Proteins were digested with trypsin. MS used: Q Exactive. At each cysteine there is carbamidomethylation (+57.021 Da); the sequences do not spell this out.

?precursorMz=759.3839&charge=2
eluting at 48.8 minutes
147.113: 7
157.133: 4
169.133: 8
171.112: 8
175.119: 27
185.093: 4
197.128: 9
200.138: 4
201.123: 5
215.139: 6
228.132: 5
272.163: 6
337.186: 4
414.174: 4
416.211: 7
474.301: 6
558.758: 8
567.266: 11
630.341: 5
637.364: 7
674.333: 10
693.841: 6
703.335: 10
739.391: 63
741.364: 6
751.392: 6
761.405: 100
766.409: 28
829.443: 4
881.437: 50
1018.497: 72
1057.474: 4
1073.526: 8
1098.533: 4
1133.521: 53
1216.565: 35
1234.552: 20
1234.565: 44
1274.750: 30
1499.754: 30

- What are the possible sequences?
  1) IGITN(deam)HDEYSLVR (99%)

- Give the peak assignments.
  b2 (171.112), y1 (175.119), int. IT-H2O (197.128), int. SL (201.123), int. IT (215.139), int. GIT (272.163), y4 (474.301), y9-NH3 2+ (558.758), y9 2+ (567.266), y5 (637.364), y11 2+ (674.333), y12-H2O 2+ (693.841), y6 (766.409), y7 (881.437), y8 (1018.497), y9 (1133.521), y10-H2O (1216.565), y10 (1234.565)